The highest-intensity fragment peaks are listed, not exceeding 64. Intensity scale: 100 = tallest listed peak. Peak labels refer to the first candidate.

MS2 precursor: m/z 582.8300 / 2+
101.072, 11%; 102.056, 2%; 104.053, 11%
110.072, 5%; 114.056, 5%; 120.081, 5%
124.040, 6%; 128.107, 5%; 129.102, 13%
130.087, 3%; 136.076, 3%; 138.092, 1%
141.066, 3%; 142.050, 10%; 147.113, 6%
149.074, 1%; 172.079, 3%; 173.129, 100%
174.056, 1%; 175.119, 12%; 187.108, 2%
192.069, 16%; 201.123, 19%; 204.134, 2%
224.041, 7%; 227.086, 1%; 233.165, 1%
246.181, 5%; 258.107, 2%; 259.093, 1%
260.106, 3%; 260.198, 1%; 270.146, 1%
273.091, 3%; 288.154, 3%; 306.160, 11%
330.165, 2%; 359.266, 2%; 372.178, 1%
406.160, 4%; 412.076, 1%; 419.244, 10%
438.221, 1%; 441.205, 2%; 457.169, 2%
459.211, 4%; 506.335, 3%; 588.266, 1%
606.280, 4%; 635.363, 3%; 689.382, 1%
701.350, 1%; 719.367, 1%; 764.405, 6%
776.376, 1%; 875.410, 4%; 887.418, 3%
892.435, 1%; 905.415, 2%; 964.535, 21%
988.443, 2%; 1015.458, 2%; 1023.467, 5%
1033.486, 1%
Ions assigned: 147.113 -> y1 +K | 246.181 -> y2 +V | 359.266 -> y3 +I | 506.335 -> y4 +F | 964.535 -> y8 | 201.123 -> b2 +TV | 288.154 -> b3 +S | 129.102 -> y1-H2O | 130.087 -> y1-NH3 | 270.146 -> b3-H2O | 173.129 -> a2 | 187.108 -> VS internal | 259.093 -> EE internal | 330.165 -> SLE internal | 372.178 -> LEE internal | 406.160 -> EEF internal | 459.211 -> SLEE internal | 102.056 -> imm(E) | 120.081 -> imm(F)
Proposed peptide: TVSLEEFIVK, 0.99
Cleavages seen: 6 of 9; Protein: Probable oxidoreductase YyaE (yyaE, P37519); Position in protein: 254-263; Species: Bacillus subtilis; Neutral mass: 1163.645 Da; Order not shown by the fragments: T1-V2, L4-E6

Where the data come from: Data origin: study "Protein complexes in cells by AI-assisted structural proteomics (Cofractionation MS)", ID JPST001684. Taxon: Bacillus subtilis subsp. subtilis str. 168. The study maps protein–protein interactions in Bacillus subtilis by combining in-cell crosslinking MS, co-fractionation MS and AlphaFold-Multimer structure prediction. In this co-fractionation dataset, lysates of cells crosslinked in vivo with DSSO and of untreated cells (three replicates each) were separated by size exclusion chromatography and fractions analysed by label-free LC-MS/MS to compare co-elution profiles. Recorded for this sample: strain: 168. Proteins were subjected to digestion with trypsin. These spectra were measured on Q Exactive.